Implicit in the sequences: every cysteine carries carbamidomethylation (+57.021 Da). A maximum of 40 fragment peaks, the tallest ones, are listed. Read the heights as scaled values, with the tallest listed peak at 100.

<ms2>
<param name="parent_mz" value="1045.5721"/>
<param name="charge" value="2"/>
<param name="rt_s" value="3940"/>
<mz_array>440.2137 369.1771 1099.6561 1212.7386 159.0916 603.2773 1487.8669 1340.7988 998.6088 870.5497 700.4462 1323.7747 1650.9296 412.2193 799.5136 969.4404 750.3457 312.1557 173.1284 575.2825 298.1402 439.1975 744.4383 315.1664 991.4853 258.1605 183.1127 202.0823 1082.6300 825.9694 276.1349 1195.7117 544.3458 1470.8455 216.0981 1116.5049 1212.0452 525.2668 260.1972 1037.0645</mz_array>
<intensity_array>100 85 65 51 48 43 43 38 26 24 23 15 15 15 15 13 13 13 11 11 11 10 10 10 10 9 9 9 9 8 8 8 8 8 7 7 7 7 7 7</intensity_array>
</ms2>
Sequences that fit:
#1 (-17.03)-QSLGAYFQLTQAVRLGNLK, 99%
Formula: C95H152N26O27
Theoretical neutral mass: 2089.1320 Da
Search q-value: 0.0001
Protein's organism: Drosophila melanogaster
Measured neutral mass: 2089.130 Da
Order not fixed by the main ion series: Q1-L3, L15-N17, L18-K19
Peak labels:
440.2137,b5
369.1771,b4
1099.6561,y10
1212.7386,y11
603.2773,b6
1487.8669,y13
1340.7988,y12
998.6088,y9
870.5497,y8
700.4462,y6
1323.7747,y12-NH3
1650.9296,y14
412.2193,a5
799.5136,y7
750.3457,b7
312.1557,b3
575.2825,a6
439.1975,internal-YFQ
744.4383,y13²⁺
991.4853,b9
1082.6300,y10-NH3
825.9694,y14²⁺
276.1349,internal-FQ
1195.7117,y11-NH3
544.3458,y5
1470.8455,y13-NH3
260.1972,y2
1037.0645,p-NH3²⁺

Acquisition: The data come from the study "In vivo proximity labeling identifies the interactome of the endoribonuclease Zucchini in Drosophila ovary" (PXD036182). organism=Drosophila melanogaster. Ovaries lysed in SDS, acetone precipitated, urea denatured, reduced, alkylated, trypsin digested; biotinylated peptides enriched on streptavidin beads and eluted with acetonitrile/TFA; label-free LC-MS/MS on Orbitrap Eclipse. The sample: material: ovary; genotype: transgenic Zucchini-TurboID; treatment: bait: Zucchini-TurboID; extract: streptavidin-enriched biotinylated peptides. Protease: trypsin. Instrument: Orbitrap Eclipse, HCD.